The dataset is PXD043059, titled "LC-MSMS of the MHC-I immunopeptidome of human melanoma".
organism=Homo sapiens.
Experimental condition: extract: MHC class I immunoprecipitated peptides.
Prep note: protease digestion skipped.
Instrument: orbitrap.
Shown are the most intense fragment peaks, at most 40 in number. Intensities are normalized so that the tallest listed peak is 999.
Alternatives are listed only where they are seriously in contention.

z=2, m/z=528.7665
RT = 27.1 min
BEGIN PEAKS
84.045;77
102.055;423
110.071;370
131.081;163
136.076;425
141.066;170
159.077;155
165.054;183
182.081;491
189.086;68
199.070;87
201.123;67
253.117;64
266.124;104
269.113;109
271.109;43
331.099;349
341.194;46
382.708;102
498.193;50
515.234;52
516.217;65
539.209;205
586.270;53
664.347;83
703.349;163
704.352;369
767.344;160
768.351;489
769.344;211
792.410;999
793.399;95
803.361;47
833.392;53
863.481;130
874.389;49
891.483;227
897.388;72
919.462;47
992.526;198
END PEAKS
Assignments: 919.462 is y7, 266.124 is b2 +HQ, 664.347 is b5 +REI, 792.410 is b6 +Q, 891.483 is b7 +V, 201.123 is y2-64, 863.481 is a7, 84.045 is immonium E-18, 102.055 is immonium E, 110.071 is immonium H
Call: HQREIQVM[+15.9949] [confident]
PTMs: oxidation on M8; Share of listed intensity explained: 35%; Backbone bonds with an ion: 5 of 7; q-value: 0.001; Protein's organism: Homo sapiens; Order not shown by the fragments: R3-I5